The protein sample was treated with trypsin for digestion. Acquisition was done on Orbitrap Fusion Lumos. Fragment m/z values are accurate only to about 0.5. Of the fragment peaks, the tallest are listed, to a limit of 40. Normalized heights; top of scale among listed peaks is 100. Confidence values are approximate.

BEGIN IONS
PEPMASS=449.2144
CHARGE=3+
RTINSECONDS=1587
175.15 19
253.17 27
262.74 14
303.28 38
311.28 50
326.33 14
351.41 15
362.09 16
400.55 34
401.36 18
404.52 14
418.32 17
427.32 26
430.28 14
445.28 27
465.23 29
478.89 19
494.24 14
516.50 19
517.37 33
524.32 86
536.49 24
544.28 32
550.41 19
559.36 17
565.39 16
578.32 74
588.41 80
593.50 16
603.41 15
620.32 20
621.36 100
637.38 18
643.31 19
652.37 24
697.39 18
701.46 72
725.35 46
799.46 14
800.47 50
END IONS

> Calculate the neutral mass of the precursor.
The calculation (m/z − 1.00728) × 3 returns 1344.621 Da.

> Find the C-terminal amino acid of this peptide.
R (arginine).

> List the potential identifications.
HDPDLFPPHDR
Confidence: 0.99

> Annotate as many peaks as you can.
y1 175.15 | b2 253.17 | y4^2+ 262.74 | y5^2+ 311.28 | y3 427.32 | b4 465.23 | y4 524.32 | b5 578.32 | y5 621.36 | b6 725.35

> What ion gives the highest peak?
m/z 621.36 represents y5, namely the last 5 residues (PPHDR), charge 1+.

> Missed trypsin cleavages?
No missed sites.